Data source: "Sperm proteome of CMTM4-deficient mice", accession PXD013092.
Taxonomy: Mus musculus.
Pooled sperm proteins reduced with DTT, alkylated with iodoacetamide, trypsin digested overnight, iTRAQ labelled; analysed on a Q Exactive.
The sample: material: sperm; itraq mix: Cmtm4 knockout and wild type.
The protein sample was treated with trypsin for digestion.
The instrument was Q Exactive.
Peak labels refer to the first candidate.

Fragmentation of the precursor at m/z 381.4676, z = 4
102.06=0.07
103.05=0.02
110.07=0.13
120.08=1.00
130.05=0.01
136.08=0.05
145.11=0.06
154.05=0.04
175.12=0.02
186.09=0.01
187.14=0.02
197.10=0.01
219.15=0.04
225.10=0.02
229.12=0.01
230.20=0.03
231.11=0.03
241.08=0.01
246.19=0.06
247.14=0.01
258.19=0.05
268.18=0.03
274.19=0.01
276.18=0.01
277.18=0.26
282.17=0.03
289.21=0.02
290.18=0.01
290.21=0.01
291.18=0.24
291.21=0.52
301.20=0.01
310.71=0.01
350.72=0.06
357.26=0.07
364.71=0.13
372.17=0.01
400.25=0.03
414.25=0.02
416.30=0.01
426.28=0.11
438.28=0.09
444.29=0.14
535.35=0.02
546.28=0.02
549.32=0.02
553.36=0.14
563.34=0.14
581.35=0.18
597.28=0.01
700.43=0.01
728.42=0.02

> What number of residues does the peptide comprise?
It has 10 residues.

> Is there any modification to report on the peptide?
Yes. Modification list: an iTRAQ 4-plex tag on the N-terminus and an iTRAQ 4-plex tag on K10.

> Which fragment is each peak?
102.06 = imm. E, 110.07 = imm. H, 120.08 = imm. F, 145.11 = tag ion, 197.10 = SH-28 internal, 219.15 = FV-28 internal, 225.10 = SH internal, 229.12 = VE internal, 230.20 = a1, 247.14 = FV internal, 258.19 = b1, 274.19 = y1-17, 282.17 = b4-18^2, 291.18 = b4^2, 291.21 = y1, 357.26 = b2, 364.71 = b5^2, 372.17 = SHF internal, 414.25 = b6^2, 416.30 = a3, 426.28 = b3-18, 438.28 = y2, 444.29 = b3, 549.32 = y3-18, 553.36 = a4, 563.34 = b4-18, 581.35 = b4, 700.43 = a5, 728.42 = b5

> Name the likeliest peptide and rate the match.
(+144.10)-LVSHFVEEFK(+144.10) (very high)

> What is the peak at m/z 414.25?
The ion at m/z 414.25 is b6^2, corresponding to the first 6 residues (LVSHFV), charge 2+.

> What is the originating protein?
Heat shock 70 kDa protein 1-like (Hspa1l, P16627), residues 239 to 248 (shared; other genes: 7).

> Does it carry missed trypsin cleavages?
None were missed.